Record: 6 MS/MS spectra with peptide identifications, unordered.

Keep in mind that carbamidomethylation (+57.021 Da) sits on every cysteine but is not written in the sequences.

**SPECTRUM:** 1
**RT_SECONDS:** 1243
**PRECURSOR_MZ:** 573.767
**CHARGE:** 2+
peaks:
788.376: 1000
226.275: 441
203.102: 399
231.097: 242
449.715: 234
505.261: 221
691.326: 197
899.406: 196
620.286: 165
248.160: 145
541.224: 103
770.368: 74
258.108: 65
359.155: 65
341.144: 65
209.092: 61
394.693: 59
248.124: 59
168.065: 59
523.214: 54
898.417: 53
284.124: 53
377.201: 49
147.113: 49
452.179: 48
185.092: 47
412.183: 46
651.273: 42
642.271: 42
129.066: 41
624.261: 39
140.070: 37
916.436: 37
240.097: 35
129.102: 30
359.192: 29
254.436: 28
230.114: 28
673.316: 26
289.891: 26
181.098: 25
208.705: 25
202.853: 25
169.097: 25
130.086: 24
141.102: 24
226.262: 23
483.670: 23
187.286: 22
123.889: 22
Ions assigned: y1 (147.113) | y2 (248.160) | y3 (377.201) | y5 (505.261) | y6 (620.286) | y7 (691.326) | y8 (788.376) | y8++ (394.693) | y9 (916.436) | b2 (231.097) | b3 (359.155) | b6 (642.271) | y1-H2O (129.102) | y1-NH3 (130.086) | y3-H2O (359.192) | y7-H2O (673.316) | y8-H2O (770.368) | y9-H2O (898.417) | y9-NH3 (899.406) | y9-H2O++ (449.715) | b3-H2O (341.144) | b6-H2O (624.261) | a2 (203.102) | GA internal (129.066) | PA-CO internal (141.102) | PA internal (169.097) | EQ-CO internal (230.114) | EQ-H2O internal (240.097) | EQ internal (258.108) | PAD internal (284.124) | QPAD internal (412.183) | PADGAE internal (541.224)
Putative peptide: TEQPADGAETK (99%)
Elemental formula: C46H75N13O21
Measured neutral mass: 1145.519 Da

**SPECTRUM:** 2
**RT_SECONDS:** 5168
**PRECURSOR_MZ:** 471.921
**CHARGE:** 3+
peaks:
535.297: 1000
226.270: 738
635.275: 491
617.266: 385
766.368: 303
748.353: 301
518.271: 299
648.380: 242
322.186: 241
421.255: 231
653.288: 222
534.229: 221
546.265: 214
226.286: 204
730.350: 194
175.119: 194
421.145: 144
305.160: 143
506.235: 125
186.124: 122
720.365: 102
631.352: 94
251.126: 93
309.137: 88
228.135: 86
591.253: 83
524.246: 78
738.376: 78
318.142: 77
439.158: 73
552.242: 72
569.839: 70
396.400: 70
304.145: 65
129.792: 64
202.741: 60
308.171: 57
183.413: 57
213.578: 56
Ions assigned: y1 (175.119) | y2 (322.186) | y3 (421.255) | y4 (535.297) | y5 (648.380) | b4 (439.158) | b5 (552.242) | b6 (653.288) | b7 (766.368) | y2-NH3 (305.160) | y4-NH3 (518.271) | y5-NH3 (631.352) | b4-H2O (421.145) | b5-H2O (534.229) | b6-H2O (635.275) | b6-H2O++ (318.142) | a5 (524.246) | a7 (738.376) | LN internal (228.135)
Putative peptide: EGDHLTLLNVFR (99%)
Elemental formula: C63H100N18O19
Measured neutral mass: 1412.741 Da

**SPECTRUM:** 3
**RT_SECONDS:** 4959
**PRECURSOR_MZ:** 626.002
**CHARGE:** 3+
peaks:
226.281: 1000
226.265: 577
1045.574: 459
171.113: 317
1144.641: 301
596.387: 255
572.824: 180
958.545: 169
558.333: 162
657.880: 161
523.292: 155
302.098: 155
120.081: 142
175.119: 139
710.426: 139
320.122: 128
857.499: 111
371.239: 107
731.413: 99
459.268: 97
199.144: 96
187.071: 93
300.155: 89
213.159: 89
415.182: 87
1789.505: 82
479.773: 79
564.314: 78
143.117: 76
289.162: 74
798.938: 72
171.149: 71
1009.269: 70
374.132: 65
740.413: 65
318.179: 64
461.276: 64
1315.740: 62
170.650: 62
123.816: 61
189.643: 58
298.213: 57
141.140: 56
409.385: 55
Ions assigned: y1 (175.119) | y3 (371.239) | y5 (596.387) | y6 (710.426) | y7 (857.499) | y8 (958.545) | y8++ (479.773) | y9 (1045.574) | y9++ (523.292) | y10 (1144.641) | y10++ (572.824) | y12++ (657.880) | y13++ (731.413) | b2 (171.113) | b3 (300.155) | b4 (415.182) | y10-NH3++ (564.314) | a2 (143.117) | GE internal (187.071) | IV internal (213.159) | GED internal (302.098) | FGI internal (318.179) | DFG internal (320.122) | imm(F) (120.081)
Putative peptide: LGEDFGIVSTFNPKPVR (99%)
Elemental formula: C86H134N22O25
Measured neutral mass: 1874.984 Da

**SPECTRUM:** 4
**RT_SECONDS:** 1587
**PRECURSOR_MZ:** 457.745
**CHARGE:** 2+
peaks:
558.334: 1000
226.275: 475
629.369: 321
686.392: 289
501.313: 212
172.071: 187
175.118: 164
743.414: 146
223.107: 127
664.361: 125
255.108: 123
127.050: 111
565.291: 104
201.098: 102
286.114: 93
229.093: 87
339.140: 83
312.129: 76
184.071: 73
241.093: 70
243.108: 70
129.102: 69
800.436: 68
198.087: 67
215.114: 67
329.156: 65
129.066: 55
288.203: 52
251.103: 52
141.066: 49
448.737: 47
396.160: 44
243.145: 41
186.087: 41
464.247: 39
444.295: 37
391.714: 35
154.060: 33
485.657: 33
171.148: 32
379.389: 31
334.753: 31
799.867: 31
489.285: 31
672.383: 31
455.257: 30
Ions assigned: y1 (175.118) | y2 (288.203) | y4 (444.295) | y5 (501.313) | y6 (558.334) | y7 (629.369) | y8 (686.392) | y9 (743.414) | y10 (800.436) | b3 (172.071) | b4 (229.093) | b5 (286.114) | b3-H2O (154.060) | b6-H2O (339.140) | b7-H2O (396.160) | a4 (201.098) | precursor-H2O++ (448.737) | GA internal (129.066) | GGA internal (186.087) | GGGA internal (243.108)
Putative peptide: GGGGGAGGGVLR (99%)
Elemental formula: C36H63N15O13
Measured neutral mass: 913.475 Da

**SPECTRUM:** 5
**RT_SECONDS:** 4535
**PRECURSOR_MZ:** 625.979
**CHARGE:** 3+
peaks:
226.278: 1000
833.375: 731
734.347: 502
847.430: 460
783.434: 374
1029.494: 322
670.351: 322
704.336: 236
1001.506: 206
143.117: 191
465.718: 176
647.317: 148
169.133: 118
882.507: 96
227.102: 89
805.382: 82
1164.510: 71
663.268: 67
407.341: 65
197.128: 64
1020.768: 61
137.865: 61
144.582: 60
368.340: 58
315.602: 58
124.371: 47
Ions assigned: y5 (647.317) | y6 (734.347) | y7 (847.430) | b6 (704.336) | b7 (833.375) | b8++ (465.718) | b9 (1029.494) | y6-CH4SO (670.351) | y7-CH4SO (783.434) | y8-CH4SO (882.507) | a2 (143.117) | a7 (805.382) | a9 (1001.506) | PV-CO internal (169.133) | PV internal (197.128) | EP internal (227.102)
Putative peptide: GIDRFDEPVLSM(ox)RPLD (90%)
Elemental formula: C81H130N22O27S
Measured neutral mass: 1874.915 Da

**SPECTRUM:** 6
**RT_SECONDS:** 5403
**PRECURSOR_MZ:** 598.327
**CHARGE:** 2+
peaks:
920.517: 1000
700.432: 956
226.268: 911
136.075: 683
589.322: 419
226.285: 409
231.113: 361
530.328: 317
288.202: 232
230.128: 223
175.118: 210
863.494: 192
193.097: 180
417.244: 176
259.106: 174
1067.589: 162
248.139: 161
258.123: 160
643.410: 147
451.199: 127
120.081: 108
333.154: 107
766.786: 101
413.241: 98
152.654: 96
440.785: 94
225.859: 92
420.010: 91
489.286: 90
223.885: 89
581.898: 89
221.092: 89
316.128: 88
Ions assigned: y1 (175.118) | y2 (288.202) | y3 (417.244) | y4 (530.328) | y5 (643.410) | y6 (700.432) | y7 (863.494) | y8 (920.517) | y9 (1067.589) | b3 (333.154) | b2-H2O (258.123) | b2-NH3 (259.106) | b3-NH3 (316.128) | a2 (248.139) | precursor-H2O++ (589.322) | GY-CO internal (193.097) | GY internal (221.092) | GLIE internal (413.241) | imm(F) (120.081) | imm(Y) (136.075)
Putative peptide: QFGYGLIELR (99%)
Elemental formula: C56H86N14O15
Measured neutral mass: 1194.639 Da

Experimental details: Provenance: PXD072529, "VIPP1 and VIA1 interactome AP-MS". The study covers Synechocystis sp. PCC 6803 and Chlamydomonas reinhardtii. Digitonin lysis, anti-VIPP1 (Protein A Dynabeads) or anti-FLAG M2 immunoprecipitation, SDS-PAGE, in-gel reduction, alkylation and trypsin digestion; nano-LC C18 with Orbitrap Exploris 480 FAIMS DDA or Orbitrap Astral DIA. The digesting enzyme was trypsin. Fragmented using HCD.